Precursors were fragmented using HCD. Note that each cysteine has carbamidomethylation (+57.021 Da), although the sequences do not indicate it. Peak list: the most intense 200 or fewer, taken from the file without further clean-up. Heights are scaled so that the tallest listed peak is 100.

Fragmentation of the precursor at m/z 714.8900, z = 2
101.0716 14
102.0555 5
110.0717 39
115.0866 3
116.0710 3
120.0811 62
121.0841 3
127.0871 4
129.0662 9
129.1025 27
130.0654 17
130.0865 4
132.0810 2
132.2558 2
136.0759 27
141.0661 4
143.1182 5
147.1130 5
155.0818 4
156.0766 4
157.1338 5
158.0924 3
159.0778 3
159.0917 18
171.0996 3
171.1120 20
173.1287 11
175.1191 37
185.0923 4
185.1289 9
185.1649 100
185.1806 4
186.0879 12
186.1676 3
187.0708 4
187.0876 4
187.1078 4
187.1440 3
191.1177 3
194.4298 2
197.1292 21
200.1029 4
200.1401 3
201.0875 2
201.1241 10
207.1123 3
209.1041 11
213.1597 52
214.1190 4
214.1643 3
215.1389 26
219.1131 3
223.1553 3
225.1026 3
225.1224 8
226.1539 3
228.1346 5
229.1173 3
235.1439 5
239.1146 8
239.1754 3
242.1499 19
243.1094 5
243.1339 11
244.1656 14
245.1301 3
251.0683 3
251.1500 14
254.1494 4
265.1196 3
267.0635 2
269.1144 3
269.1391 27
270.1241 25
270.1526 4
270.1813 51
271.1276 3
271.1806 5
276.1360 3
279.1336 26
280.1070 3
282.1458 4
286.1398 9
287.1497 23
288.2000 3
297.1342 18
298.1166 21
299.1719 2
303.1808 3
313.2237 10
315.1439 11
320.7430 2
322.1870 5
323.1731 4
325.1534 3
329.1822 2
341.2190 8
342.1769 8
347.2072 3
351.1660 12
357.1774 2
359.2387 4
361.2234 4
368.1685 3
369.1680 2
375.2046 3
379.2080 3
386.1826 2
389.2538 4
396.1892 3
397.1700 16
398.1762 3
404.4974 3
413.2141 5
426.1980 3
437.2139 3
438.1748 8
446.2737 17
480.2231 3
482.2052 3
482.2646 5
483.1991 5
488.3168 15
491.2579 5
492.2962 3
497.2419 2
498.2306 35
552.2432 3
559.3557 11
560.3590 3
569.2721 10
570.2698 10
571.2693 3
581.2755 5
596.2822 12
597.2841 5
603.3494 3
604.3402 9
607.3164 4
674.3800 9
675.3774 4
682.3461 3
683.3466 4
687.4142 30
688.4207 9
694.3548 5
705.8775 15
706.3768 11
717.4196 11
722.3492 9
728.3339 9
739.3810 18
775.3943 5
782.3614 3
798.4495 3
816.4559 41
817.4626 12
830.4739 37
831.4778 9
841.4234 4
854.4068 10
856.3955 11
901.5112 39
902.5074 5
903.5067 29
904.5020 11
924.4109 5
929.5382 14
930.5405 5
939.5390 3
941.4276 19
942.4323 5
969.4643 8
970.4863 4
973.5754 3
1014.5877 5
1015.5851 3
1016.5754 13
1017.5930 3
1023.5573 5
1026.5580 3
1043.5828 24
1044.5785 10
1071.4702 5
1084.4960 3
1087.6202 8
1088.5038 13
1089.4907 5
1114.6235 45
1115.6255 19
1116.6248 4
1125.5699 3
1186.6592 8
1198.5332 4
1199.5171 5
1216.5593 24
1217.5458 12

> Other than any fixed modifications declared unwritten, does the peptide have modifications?
The answer is no.

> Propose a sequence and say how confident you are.
QWANLEQLSAIR
Reliability: very likely

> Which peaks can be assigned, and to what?
101.0716 (a1), 102.0555 (E immonium), 158.0924 (y1-NH3), 159.0917 (W immonium), 175.1191 (y1), 271.1806 (y2-NH3), 287.1497 (a2), 288.2000 (y2), 297.1342 (b2-H2O), 298.1166 (b2-NH3), 299.1719 (internal ANL), 315.1439 (b2), 329.1822 (internal QLS), 357.1774 (internal NLE), 359.2387 (y3), 368.1685 (b3-H2O), 386.1826 (b3), 446.2737 (y4), 483.1991 (b4-NH3), 559.3557 (y5), 560.3590 (y5+i), 596.2822 (b5-NH3), 597.2841 (b5-NH3+i), 687.4142 (y6), 688.4207 (y6+i), 705.8775 (precursor-H2O^2), 706.3768 (precursor-H2O^2+i), 798.4495 (y7-H2O), 816.4559 (y7), 817.4626 (y7+i), 929.5382 (y8), 930.5405 (y8+i), 1026.5580 (y9-NH3), 1043.5828 (y9), 1044.5785 (y9+i), 1114.6235 (y10), 1115.6255 (y10+i), 1116.6248 (y10+2i)